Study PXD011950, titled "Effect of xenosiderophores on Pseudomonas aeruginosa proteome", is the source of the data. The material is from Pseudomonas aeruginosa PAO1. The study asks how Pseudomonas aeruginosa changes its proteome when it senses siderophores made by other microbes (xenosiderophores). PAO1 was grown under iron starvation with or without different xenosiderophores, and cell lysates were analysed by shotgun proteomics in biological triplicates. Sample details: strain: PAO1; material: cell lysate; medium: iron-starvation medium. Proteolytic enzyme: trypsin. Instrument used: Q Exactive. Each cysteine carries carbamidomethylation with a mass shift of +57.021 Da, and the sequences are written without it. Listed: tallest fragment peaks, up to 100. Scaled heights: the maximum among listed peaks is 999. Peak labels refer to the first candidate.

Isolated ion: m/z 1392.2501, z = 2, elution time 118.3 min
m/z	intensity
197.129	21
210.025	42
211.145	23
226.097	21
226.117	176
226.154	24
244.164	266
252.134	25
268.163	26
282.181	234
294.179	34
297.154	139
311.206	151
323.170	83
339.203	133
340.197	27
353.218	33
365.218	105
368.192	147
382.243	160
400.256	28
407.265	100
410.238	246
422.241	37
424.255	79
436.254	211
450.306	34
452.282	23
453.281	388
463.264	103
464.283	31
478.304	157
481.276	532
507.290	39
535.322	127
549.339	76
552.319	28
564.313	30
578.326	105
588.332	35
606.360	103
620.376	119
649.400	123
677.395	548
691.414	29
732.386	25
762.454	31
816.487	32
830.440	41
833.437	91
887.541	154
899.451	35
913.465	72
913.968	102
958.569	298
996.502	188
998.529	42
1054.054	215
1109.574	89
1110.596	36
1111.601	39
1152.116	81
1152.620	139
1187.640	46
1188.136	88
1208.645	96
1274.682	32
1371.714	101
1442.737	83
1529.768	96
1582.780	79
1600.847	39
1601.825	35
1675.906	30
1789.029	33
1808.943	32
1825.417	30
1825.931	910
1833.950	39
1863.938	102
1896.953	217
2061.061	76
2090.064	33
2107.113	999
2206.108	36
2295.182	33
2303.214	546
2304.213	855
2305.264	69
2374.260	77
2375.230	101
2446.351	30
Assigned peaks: 244.164 y2 | 400.256 y4 | 588.332 y6 | 732.386 y8 | 833.437 y9 | 996.502 y10 | 1109.574 y11 | 1208.645 y12 | 1371.714 y13 | 1442.737 y14 | 1529.768 y15 | 1825.931 y18 | 913.465 y18²⁺ | 1896.953 y19 | 2107.113 y21 | 1054.054 y21²⁺ | 2303.214 y23 | 1152.116 y23²⁺ | 2374.260 y24 | 1187.640 y24²⁺ | 226.117 b3 | 339.203 b4 | 410.238 b5 | 481.276 b6 | 578.326 b7 | 677.395 b8 | 887.541 b10 | 958.569 b11 | 226.154 y2-H2O | 382.243 y4-H2O | 1582.780 y16-H2O | 2090.064 y21-NH3 | 463.264 b6-H2O | 311.206 a4 | 453.281 a6 | 649.400 a8 | 197.129 int(PV) | 211.145 int(PL) | 268.163 int(APV) | 282.181 int(PAL) | 294.179 int(PVP) | 297.154 int(APQ) | 353.218 int(PALA) | 365.218 int(APVP) | 368.192 int(APQA) | 407.265 int(PVPL) | 424.255 int(PALAA) | 478.304 int(PVPLA) | 507.290 int(PLAPQ) | 913.968 y18²⁺ isotope | 1152.620 y23²⁺ isotope | 1188.136 y24²⁺ isotope | 2304.213 y23 isotope
Best match: GPALAAPVPLAPQASAYVIYTSGSTGVPK - 99%
Formula: C128H203N31O38
Calculated monoisotopic mass: 2782.4905 Da
Precursor error: -1.8 ppm
Intensity explained: 83%
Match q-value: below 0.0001
Protein: Pyochelin synthetase PchE (pchE, G3XCV2)
Protein positions: 677-705
Taxon: Pseudomonas aeruginosa
Measured neutral mass: 2782.486 Da
Order not fixed by the main ion series: G1-A3, P9-L10, P12-A14, S22-G23, S24-T25, G26-V27, P28-K29